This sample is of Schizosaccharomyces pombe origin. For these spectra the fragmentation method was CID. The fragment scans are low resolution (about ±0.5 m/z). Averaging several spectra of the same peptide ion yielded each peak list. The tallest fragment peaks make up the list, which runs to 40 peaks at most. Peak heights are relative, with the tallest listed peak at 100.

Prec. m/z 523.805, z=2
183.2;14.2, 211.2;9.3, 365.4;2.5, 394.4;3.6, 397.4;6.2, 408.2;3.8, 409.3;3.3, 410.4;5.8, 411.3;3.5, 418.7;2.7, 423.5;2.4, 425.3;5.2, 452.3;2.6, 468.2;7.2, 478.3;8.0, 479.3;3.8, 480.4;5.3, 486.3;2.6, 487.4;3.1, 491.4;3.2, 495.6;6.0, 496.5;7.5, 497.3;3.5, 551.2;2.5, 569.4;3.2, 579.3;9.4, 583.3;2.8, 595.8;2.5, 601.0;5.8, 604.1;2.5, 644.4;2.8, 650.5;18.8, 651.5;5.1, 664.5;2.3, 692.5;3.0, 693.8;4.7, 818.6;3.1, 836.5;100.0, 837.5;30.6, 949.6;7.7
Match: PIWATIFAK
Probability correct: 99%
Competing matches: -
Mods: none | Molecular formula: C53H79N11O11 | Calculated monoisotopic mass: 1045.5961 Da | Explained intensity: 71% | Residues whose order the peaks leave open: F7-K9
Interpreted peaks: y(3)+ 365.4, y(4)+ 478.3, y(5)+ 579.3, y(6)+ 650.5, y(7)+ 836.5, y(8)+ 949.6, b(2)+ 211.2, b(3)+ 397.4, b(4)+ 468.2, b(5)+ 569.4, y(7)-H2O+ 818.6, b(5)-H2O+ 551.2, b(6)-H2O+ 664.5, a(2)+ 183.2, y(6)+ isotope 651.5, y(7)+ isotope 837.5